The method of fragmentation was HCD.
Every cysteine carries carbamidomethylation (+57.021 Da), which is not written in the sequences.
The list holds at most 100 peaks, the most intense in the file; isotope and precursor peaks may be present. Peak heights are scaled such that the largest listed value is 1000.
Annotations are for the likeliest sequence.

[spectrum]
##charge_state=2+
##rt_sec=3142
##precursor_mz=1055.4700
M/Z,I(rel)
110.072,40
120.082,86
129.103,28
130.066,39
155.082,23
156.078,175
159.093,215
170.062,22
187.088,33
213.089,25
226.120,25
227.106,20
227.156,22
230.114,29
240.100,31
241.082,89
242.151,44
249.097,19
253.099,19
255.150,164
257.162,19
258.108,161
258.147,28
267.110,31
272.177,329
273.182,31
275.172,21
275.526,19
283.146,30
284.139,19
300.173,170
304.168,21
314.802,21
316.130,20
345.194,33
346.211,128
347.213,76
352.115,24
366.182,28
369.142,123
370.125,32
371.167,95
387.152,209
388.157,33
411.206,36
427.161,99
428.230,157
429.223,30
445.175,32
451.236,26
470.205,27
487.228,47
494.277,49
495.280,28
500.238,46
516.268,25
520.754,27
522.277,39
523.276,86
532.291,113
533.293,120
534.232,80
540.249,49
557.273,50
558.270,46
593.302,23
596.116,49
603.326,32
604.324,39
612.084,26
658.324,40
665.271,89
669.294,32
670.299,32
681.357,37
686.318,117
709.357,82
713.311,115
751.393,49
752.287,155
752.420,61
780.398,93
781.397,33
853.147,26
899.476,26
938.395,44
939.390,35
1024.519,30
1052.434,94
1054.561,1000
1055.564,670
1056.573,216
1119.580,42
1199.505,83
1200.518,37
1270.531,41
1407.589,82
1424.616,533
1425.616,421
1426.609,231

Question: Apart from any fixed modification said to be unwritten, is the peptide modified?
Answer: No, there is none to report.

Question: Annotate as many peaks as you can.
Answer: 156.078 = y1, 284.139 = y2, 371.167 = y3, 534.232 = y4, 665.271 = y5, 938.395 = y7, 1052.434 = y8, 1199.505 = y9, 1270.531 = y10, 1424.616 = y12, 300.173 = b2, 428.230 = b3, 557.273 = b4, 686.318 = b5, 267.110 = y2-17, 1407.589 = y12-17, 411.206 = b3-17, 540.249 = b4-17, 669.294 = b5-17, 272.177 = a2, 658.324 = a5, 155.082 = internal PG, 226.120 = internal PGA, 230.114 = internal QE-28, 240.100 = internal QE-18, 242.151 = internal LQ, 258.108 = internal QE, 369.142 = internal QEE-18, 387.152 = internal QEE, 500.238 = internal LQEE, 110.072 = imm. H, 120.082 = imm. F, 159.093 = imm. W, 273.182 = a2 M+1, 388.157 = internal QEE M+1, 939.390 = y7 M+1, 1200.518 = y9 M+1, 1425.616 = y12 M+1, 1426.609 = y12 M+2

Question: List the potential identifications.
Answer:
#1 WLQEEPGAFNWSMYSQH - 0.99

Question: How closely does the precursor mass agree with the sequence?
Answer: The m/z should be 1055.4598 in theory, so the error is +9.7 ppm.